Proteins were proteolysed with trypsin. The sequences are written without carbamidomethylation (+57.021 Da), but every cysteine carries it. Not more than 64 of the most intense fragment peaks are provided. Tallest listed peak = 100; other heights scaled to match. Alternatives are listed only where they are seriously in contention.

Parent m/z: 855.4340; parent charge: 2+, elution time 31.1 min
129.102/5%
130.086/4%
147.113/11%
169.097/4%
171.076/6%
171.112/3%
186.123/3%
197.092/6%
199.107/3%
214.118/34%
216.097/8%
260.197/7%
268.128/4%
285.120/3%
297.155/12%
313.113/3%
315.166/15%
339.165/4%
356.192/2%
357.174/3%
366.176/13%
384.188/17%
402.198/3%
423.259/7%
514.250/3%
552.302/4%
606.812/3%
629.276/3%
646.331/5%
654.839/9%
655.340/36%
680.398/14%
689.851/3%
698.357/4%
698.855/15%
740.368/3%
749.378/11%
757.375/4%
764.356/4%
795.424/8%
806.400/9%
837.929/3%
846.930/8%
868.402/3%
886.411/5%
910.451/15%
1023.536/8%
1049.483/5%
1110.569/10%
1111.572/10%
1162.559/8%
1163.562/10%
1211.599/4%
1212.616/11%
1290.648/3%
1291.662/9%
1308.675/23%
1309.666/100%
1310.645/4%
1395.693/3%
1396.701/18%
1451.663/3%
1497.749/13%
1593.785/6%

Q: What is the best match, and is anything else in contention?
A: VNTSPTSIDDKEYLK [99%]

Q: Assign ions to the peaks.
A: 129.102 y1-H2O; 130.086 y1-NH3; 147.113 y1; 171.112 internal PT-CO; 186.123 a2; 197.092 b2-NH3; 199.107 internal PT; 214.118 b2; 216.097 internal NT; 260.197 y2; 297.155 b3-H2O; 315.166 b3; 384.188 b4-H2O; 402.198 b4; 423.259 y3; 514.250 internal PTSID; 552.302 y4; 629.276 internal PTSIDD; 654.839 y11++; 680.398 y5; 698.357 y12++; 740.368 y13-NH3++; 795.424 y6; 910.451 y7; 1023.536 y8; 1110.569 y9; 1111.572 y9 M+1; 1290.648 y11-H2O; 1308.675 y11; 1395.693 y12

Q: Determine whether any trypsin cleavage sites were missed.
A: Missed cleavage count: 1; located after K11.

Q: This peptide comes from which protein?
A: Uncharacterized protein (SMACR_00711, A0A8S8ZSX0), residues 66 to 80.

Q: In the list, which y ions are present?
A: y1, y2, y3, y4, y5, y6, y7, y8, y9, y11 and y12.

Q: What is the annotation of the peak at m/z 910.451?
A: The peak at m/z 910.451 is y7: the last 7 residues (DDKEYLK), charge 1+.